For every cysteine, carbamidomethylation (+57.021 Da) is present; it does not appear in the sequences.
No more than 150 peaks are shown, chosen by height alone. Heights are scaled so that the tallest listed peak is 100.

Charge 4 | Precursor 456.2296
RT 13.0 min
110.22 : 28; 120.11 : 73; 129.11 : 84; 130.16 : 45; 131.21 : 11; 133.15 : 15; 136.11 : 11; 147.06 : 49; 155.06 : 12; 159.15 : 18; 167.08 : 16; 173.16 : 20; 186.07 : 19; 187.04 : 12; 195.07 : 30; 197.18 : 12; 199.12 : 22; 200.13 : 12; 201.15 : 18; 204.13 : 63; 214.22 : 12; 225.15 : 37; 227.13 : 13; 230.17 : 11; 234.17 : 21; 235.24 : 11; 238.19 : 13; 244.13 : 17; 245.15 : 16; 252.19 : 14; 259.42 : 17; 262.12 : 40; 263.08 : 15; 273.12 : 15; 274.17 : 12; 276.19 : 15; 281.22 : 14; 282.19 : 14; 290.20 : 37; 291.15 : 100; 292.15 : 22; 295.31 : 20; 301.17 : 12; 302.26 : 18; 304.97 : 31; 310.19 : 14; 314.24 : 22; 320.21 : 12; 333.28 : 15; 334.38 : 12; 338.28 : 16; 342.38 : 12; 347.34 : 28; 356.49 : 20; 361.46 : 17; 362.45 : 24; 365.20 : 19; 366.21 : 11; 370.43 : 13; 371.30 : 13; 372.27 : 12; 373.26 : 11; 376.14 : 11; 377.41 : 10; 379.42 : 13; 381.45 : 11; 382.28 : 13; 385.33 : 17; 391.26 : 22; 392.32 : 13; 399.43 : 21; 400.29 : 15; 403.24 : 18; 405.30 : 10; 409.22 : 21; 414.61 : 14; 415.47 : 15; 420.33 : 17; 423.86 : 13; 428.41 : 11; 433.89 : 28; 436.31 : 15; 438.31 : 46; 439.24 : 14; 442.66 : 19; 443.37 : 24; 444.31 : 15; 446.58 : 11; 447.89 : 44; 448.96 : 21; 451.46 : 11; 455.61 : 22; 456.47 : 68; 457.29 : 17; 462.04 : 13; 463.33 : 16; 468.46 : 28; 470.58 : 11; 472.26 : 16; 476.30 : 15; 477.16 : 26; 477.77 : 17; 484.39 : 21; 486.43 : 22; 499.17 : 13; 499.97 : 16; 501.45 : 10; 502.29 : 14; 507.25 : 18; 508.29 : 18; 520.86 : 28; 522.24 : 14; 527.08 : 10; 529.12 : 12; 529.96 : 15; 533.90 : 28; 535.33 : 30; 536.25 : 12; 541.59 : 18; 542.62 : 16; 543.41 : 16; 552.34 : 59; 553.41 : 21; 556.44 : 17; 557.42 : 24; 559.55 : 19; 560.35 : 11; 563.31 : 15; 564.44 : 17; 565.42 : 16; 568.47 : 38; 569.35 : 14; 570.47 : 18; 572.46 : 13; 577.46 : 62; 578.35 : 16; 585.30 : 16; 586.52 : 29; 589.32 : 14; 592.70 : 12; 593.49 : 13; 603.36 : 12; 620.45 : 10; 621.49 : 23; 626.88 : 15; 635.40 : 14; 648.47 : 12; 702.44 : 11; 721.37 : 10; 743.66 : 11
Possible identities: {"LSHGGHLTHGSSVNFSGK": "very high, 99%"}
PTMs: none
Elemental formula: C78H120N26O25
Calculated mass: 1820.8918 Da
Precursor mass error: -1.4 ppm
Cleavages seen: 9 of 17
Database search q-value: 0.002
Source protein: Serine hydroxymethyltransferase (glyA, P57376)
Position in protein: 121-138
Neutral mass: 1820.889 Da
Fragment annotation:
147.06  y1+ +K
204.13  y2+ +G
291.15  y3+ +S
438.31  y4+ +F
552.34  y5+ +N
201.15  b2+ +LS
338.28  b3+ +H
589.32  b6+ +GGH
702.44  b7+ +L
129.11  y1-H2O+
577.46  b12-H2O++
173.16  a2+
310.19  a3+
120.11  Imm-F
439.24  y4+ 13C
553.41  y5+ 13C

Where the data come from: Sample: Buchnera aphidicola str. APS (Acyrthosiphon pisum). Recorded for this sample: strain: APS (symbiont of Acyrthosiphon pisum); material: Buchnera cells isolated from pea aphids; host: Acyrthosiphon pisum line LSR1, 4th instar. enzyme=trypsin. Instrument = Orbitrap Fusion. Fragment m/z values are accurate only to about 0.5.